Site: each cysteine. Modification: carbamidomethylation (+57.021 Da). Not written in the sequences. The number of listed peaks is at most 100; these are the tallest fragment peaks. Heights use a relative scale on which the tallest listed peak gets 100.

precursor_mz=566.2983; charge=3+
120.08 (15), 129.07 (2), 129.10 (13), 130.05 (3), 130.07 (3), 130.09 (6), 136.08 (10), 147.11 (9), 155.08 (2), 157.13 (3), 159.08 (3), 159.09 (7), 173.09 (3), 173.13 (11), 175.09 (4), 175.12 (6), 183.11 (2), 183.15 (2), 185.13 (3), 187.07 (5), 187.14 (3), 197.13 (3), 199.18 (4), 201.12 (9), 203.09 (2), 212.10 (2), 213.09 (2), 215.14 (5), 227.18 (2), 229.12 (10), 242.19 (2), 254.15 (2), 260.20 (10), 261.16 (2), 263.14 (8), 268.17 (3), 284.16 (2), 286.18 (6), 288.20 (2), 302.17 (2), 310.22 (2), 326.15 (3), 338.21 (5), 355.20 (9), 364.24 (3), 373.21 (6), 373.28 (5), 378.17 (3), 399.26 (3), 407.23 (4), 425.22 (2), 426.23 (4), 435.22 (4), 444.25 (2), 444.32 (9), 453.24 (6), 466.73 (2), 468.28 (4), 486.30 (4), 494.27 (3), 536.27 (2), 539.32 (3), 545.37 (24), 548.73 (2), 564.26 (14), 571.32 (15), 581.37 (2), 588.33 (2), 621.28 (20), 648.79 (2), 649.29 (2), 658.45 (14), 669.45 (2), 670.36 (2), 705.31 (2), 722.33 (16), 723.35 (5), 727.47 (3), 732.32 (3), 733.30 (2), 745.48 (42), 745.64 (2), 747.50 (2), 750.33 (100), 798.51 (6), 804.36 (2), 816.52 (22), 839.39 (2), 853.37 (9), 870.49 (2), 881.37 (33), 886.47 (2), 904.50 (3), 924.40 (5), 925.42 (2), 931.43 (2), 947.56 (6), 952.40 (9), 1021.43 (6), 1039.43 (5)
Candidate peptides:
#1 RMFEGEMASLTAILK - secure
Mods: none | Elemental formula: C74H125N19O22S2 | Backbone bonds with an ion: 12 of 14 | Source protein: Ketosamine-3-kinase (FN3KRP, Q9HA64) | Position in protein: 50-64 | Organism: Homo sapiens
Interpreted peaks: 147.11 -> y1, 260.20 -> y2, 373.28 -> y3, 187.14 -> y3^2, 444.32 -> y4, 545.37 -> y5, 658.45 -> y6, 745.48 -> y7, 816.52 -> y8, 947.56 -> y9, 435.22 -> b3, 564.26 -> b4, 621.28 -> b5, 750.33 -> b6, 881.37 -> b7, 952.40 -> b8, 1039.43 -> b9, 129.10 -> y1-H2O, 130.09 -> y1-NH3, 242.19 -> y2-H2O, 727.47 -> y7-H2O, 364.24 -> y7-H2O^2, 798.51 -> y8-H2O, 732.32 -> b6-H2O, 733.30 -> b6-NH3, 1021.43 -> b9-H2O, 407.23 -> a3, 536.27 -> a4, 722.33 -> a6, 853.37 -> a7, 155.08 -> internal TA-H2O, 157.13 -> internal AI-CO, 159.08 -> internal AS, 173.09 -> internal TA, 173.13 -> internal SL-CO, 175.09 -> internal MA-CO, 183.11 -> internal SL-H2O, 185.13 -> internal AI, 187.07 -> internal EG, 197.13 -> internal LT-H2O, 199.18 -> internal IL-CO, 201.12 -> internal SL, 203.09 -> internal MA, 215.14 -> internal LT, 227.18 -> internal IL, 268.17 -> internal LTA-H2O, 284.16 -> internal SLT-H2O, 286.18 -> internal LTA, 302.17 -> internal SLT, 373.21 -> internal ASLT, 399.26 -> internal LTAI, 120.08 -> imm F

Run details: organism=Homo sapiens. Experimental condition: strain: HEK293T; material: cells; genotype: overexpression of Flag-tagged human RIPK1; treatment: anti-Flag pull-down of Flag-RIPK1; extract: anti-Flag immunoprecipitate, in-gel tryptic digest. Enzyme used for proteolysis: trypsin. Measured on Orbitrap Fusion (HCD).